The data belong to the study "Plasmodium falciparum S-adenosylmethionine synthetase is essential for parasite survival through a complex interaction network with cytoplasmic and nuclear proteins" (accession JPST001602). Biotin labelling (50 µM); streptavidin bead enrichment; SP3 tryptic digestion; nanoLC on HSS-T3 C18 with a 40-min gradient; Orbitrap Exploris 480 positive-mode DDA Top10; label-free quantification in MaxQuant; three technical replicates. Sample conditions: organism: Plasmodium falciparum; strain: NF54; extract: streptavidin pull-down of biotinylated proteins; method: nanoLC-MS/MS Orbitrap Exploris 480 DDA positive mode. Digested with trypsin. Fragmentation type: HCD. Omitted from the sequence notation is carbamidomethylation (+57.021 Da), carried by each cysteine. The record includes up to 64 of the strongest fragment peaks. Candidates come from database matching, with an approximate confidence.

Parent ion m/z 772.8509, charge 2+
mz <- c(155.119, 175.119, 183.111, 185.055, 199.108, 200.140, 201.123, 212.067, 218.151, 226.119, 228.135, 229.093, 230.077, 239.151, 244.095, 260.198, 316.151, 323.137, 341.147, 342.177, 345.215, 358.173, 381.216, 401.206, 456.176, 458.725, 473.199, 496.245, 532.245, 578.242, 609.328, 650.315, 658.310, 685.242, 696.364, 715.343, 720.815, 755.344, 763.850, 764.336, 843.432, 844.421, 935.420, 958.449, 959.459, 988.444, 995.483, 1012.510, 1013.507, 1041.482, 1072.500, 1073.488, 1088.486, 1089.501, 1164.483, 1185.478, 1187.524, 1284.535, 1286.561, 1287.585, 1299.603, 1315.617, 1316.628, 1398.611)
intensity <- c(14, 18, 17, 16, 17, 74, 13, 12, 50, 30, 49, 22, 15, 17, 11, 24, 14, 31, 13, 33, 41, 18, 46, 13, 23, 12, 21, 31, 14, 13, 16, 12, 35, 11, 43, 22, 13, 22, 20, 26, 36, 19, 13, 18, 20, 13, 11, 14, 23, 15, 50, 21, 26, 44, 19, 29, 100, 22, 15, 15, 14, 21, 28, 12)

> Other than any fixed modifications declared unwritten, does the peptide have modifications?
The answer is no.

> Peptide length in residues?
Length: 13 residues.

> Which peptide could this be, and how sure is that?
DNKDNDFSLDYAK (confidence 0.99)

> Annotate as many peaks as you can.
y2-H2O: 200.140
y2-NH3: 201.123
b2-H2O: 212.067
y2: 218.151
b2: 230.077
int. SLD: 316.151
b3-NH3: 341.147
b3: 358.173
y3: 381.216
b4-NH3: 456.176
b4: 473.199
y4: 496.245
y5: 609.328
y11^2+: 658.310
b6-NH3: 685.242
y6: 696.364
y12^2+: 715.343
parent-H2O^2+: 763.850
parent-NH3^2+: 764.336
y7: 843.432
y8: 958.449
y8 iso1: 959.459
y9: 1072.500
b10: 1164.483
y10: 1187.524
y11: 1315.617
y11 iso1: 1316.628